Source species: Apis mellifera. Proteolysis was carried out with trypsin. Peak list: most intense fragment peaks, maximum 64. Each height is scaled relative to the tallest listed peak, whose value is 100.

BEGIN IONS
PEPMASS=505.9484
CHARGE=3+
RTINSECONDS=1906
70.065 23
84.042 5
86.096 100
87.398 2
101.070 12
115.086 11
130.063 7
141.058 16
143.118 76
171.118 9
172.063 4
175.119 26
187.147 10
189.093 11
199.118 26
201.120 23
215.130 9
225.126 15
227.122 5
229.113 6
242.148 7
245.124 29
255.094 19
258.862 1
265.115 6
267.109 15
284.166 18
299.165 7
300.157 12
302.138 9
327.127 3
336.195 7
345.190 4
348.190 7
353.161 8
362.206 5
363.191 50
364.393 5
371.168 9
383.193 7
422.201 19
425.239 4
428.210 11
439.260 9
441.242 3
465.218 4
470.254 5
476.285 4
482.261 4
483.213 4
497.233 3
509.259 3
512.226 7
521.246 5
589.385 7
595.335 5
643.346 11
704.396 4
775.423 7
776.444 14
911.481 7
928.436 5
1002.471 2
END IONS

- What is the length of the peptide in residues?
  A total of 14 residues.

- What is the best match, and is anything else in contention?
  {"GIELQSLADLITSR": "99%"}

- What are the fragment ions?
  {"imm. E-H2O": 84.042, "imm. L/I": 86.096, "imm. Q": 101.070, "a2": 143.118, "b2": 171.118, "y1": 175.119, "int(SL)": 201.120, "int(LQ)": 242.148, "y2-NH3": 245.124, "b3": 300.157, "y3-H2O": 345.190, "y3": 363.191, "y4": 476.285, "y5": 589.385, "y6": 704.396, "y7": 775.423}

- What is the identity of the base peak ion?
  m/z 86.096, ion imm. L/I, the immonium ion of leucine or isoleucine.

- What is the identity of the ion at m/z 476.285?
  Peak at m/z 476.285, assigned y4: the last 4 residues (ITSR), charge 1+.

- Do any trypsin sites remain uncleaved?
  None present.